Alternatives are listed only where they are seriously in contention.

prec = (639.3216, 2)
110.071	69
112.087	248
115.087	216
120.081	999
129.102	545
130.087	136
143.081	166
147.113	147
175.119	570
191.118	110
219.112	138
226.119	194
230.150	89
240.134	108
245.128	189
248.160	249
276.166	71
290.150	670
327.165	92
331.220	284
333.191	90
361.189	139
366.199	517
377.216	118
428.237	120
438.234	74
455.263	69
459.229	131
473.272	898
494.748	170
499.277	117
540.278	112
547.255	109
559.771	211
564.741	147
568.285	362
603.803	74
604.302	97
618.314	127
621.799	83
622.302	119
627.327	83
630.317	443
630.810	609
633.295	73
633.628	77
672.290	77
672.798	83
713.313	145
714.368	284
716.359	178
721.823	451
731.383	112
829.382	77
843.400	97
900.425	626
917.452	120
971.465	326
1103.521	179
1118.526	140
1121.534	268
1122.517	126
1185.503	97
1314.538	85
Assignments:
y1: 175.119
y2: 331.220
y6: 731.383
y6^2: 366.199
y8: 917.452
y8^2: 459.229
y9^2: 494.748
y10^2: 568.285
y11^2: 603.803
b2: 143.081
b3: 290.150
b4: 361.189
b6: 547.255
b11: 1103.521
y3-NH3: 428.237
y4-NH3: 499.277
y5-NH3: 627.327
y6-NH3: 714.368
y7-NH3: 843.400
y8-NH3: 900.425
y9-NH3: 971.465
y10-NH3: 1118.526
y10-NH3^2: 559.771
a2: 115.087
a4: 333.191
precursor-H2O^2: 630.317
precursor-NH3^2: 630.810
int. AF-CO: 191.118
int. AF: 219.112
imm(R-NH3): 112.087
imm(F): 120.081
y11^2 iso1: 604.302
Candidate sequences:
* AAFAGESQANRR (confidence 99%)
PTMs: none
Chemical formula: C52H84N20O18
Error: +1.1 ppm
Share of listed intensity explained: 61%
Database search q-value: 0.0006
Precursor neutral mass: 1276.629 Da

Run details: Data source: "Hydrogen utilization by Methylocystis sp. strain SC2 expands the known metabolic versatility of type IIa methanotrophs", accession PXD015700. Source organism: Methylocystis hydrogenophila. Experimental condition: strain: SC2; material: cells. Enzymatic digestion was performed using trypsin. Acquisition was done on Q Exactive.